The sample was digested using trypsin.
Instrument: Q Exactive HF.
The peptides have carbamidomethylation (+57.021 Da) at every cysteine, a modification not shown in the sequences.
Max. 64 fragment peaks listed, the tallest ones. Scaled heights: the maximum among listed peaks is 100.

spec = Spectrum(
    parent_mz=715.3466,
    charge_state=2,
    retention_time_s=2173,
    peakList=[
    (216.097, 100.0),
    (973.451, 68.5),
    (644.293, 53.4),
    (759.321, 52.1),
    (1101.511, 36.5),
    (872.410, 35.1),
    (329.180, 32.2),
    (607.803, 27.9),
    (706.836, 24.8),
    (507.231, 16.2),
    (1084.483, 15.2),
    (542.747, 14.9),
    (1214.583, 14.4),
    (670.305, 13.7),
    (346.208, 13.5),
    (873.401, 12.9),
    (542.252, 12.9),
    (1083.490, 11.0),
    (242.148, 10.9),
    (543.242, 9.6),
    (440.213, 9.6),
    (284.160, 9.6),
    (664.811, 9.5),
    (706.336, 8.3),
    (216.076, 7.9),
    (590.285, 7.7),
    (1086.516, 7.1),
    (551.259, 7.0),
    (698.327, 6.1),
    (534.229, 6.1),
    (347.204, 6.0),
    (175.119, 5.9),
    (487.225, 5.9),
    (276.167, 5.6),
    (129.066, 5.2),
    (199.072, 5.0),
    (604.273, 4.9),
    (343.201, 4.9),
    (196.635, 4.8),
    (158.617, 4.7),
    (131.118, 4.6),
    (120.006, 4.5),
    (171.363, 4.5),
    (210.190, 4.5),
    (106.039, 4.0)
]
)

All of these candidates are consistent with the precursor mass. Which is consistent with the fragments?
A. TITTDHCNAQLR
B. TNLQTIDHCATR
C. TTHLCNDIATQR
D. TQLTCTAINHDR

B: TNLQTIDHCATR. The counts of b and y ions that match are 3 for A, 17 for B, 2 for C and 4 for D.

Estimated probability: 0.99
Annotation: 175.119 y1, 199.072 b2-NH3, 216.097 b2, 242.148 int. LQ, 276.167 y2, 329.180 b3, 347.204 y3, 440.213 b4-NH3, 487.225 y8 2+, 507.231 y4, 542.252 b9 2+, 542.747 y9-NH3 2+, 551.259 y9 2+, 607.803 y10 2+, 644.293 y5, 706.336 parent-H2O 2+, 706.836 parent-NH3 2+, 759.321 y6, 872.410 y7, 973.451 y8, 1083.490 b9, 1084.483 y9-NH3, 1101.511 y9, 1214.583 y10